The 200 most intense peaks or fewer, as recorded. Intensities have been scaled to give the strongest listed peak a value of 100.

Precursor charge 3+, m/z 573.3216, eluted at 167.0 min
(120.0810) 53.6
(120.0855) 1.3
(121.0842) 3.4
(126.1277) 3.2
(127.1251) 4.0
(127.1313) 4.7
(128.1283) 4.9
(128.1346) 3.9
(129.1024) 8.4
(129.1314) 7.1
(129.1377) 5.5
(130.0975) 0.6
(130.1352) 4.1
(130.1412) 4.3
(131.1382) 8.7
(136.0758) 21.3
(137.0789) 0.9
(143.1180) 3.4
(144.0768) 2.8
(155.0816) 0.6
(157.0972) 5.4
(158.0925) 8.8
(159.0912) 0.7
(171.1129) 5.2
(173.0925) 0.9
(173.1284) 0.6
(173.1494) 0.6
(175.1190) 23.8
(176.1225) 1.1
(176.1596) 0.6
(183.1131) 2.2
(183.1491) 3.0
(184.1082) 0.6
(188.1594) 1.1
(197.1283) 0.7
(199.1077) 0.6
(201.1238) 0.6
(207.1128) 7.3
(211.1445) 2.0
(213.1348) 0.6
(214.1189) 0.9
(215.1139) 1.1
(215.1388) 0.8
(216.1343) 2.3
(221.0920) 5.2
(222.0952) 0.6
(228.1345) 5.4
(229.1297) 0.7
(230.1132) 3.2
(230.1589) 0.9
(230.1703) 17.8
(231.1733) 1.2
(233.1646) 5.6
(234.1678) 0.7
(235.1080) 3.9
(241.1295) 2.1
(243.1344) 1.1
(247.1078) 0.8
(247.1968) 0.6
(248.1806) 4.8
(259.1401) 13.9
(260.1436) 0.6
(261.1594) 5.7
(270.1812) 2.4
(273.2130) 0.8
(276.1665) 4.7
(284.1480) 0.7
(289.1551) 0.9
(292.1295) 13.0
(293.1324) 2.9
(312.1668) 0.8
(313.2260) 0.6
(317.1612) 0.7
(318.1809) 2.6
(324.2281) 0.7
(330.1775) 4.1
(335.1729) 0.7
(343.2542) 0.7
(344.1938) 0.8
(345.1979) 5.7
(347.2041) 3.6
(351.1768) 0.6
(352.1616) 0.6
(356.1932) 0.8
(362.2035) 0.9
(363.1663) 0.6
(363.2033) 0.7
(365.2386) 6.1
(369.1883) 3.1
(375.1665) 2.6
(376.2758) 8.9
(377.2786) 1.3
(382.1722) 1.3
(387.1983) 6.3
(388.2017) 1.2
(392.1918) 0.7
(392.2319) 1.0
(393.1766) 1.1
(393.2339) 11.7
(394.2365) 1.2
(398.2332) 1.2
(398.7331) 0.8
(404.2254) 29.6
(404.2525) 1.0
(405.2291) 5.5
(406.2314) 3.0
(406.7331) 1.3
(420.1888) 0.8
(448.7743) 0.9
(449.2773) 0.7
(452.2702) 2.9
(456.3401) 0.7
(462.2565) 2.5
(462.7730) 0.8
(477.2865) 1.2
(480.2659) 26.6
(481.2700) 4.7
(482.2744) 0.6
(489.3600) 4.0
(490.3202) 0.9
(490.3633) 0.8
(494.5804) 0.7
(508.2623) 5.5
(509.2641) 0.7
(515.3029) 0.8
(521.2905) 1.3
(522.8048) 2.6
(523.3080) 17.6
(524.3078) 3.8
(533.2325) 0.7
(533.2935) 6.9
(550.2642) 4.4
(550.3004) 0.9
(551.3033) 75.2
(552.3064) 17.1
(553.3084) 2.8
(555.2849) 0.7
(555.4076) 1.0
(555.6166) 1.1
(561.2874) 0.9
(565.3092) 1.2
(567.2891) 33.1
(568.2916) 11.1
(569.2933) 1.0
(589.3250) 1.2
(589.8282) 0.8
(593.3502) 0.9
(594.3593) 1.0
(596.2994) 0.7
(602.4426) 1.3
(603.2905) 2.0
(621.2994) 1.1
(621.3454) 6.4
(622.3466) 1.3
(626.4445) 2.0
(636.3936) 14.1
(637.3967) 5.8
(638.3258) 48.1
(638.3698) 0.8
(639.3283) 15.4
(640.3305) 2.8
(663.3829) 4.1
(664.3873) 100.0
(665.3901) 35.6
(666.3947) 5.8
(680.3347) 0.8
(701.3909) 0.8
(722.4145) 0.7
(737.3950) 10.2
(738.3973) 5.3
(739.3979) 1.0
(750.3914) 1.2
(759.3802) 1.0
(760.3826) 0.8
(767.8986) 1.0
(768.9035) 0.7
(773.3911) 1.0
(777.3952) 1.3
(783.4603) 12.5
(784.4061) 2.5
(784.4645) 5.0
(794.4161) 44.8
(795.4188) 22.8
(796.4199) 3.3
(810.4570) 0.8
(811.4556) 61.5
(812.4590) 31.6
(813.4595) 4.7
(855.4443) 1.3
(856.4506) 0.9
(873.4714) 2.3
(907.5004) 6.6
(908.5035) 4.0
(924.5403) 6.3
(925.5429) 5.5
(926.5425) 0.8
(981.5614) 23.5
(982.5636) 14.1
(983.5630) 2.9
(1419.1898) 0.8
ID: (+229.16)-YSALFLGVAYGATR (near certain)
Monoisotopic mass: 1716.9402 Da
Precursor mass error: +1.6 ppm
Intensity explained: 88%
Measured neutral mass: 1716.943 Da
Order not fixed by the main ion series: none
Assignments:
175.1190: y1
276.1665: y2
347.2041: y3
404.2254: y4
567.2891: y5
284.1480: y5^2
638.3258: y6
737.3950: y7
794.4161: y8
907.5004: y9
393.2339: b1
480.2659: b2
551.3033: b3
664.3873: b4
811.4556: b5
924.5403: b6
981.5614: b7
158.0925: y1-NH3
259.1401: y2-NH3
330.1775: y3-NH3
387.1983: y4-NH3
550.2642: y5-NH3
621.2994: y6-NH3
777.3952: y8-NH3
462.2565: b2-H2O
533.2935: b3-H2O
365.2386: a1
452.2702: a2
523.3080: a3
636.3936: a4
783.4603: a5
129.1024: int(GV-CO)
143.1180: int(LG-CO)
155.0816: int(AT-H2O)
157.0972: int(GV)
171.1129: int(LG)
173.0925: int(AT)
207.1128: int(AY-CO)
221.0920: int(YG)
228.1345: int(GVA)
230.1132: int(GAT)
233.1646: int(LF-CO)
235.1080: int(AY)
261.1594: int(LF)
270.1812: int(LGV)
292.1295: int(AYG)
318.1809: int(FLG)
363.1663: int(AYGA)
393.1766: int(YGAT)
120.0810: F immonium
136.0758: Y immonium
230.1703: whole tag
126.1277: reporter
127.1251: reporter
127.1313: reporter
128.1283: reporter
128.1346: reporter
129.1314: reporter
129.1377: reporter
130.1352: reporter
130.1412: reporter
131.1382: reporter
121.0842: F immonium+i
137.0789: Y immonium+i
176.1225: y1+i
222.0952: int(YG)+i
231.1733: whole tag+i
234.1678: int(LF-CO)+i
260.1436: y2-NH3+i
293.1324: int(AYG)+i
388.2017: y4-NH3+i
394.2365: b1+i
405.2291: y4+i
406.2314: y4+2i
481.2700: b2+i
482.2744: b2+2i
524.3078: a3+i
552.3064: b3+i
553.3084: b3+2i
568.2916: y5+i
569.2933: y5+2i
637.3967: a4+i
639.3283: y6+i
640.3305: y6+2i
665.3901: b4+i
666.3947: b4+2i
738.3973: y7+i
739.3979: y7+2i
784.4645: a5+i
795.4188: y8+i
796.4199: y8+2i
812.4590: b5+i
813.4595: b5+2i
908.5035: y9+i
925.5429: b6+i
926.5425: b6+2i
982.5636: b7+i
983.5630: b7+2i

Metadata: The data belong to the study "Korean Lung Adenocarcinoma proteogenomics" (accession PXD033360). Organism: Homo sapiens. Sample conditions: material: lung tissue; clinical group: never-smoker lung adenocarcinoma without EGFR or ALK alteration; extract: tryptic peptides, high-pH reversed-phase fraction, global proteome; fraction: 4. Proteins were subjected to digestion with trypsin. The fragmentation method was HCD, and the measurements were made on Q Exactive.